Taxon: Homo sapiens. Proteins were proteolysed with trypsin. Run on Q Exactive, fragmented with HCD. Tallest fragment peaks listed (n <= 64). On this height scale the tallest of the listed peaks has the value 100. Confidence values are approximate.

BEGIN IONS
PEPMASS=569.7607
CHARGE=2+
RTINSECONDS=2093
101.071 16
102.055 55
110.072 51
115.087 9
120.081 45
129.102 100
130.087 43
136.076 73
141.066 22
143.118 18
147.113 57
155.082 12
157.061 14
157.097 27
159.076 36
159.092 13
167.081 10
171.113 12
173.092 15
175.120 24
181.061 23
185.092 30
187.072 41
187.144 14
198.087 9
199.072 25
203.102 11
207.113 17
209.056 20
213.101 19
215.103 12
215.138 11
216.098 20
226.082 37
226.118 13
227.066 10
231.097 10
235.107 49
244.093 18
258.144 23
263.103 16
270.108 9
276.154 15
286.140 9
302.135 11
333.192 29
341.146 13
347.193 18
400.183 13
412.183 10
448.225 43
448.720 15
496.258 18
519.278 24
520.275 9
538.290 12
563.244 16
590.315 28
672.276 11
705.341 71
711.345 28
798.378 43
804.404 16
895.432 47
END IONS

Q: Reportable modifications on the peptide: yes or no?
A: No reportable modification.

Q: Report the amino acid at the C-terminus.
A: That is lysine (K).

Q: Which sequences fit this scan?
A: ENPSSQYWK
Posterior probability: 99%

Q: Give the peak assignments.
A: 101.071 immonium Q, 102.055 a1, 129.102 y1-H2O, 130.087 y1-NH3, 136.076 immonium Y, 147.113 y1, 159.092 immonium W, 216.098 a2, 226.082 b2-H2O, 227.066 b2-NH3, 244.093 b2, 333.192 y2, 341.146 b3, 400.183 internal-PSSQ, 496.258 y3, 563.244 internal-PSSQY, 711.345 y5, 798.378 y6, 895.432 y7

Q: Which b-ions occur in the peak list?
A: b2 and b3.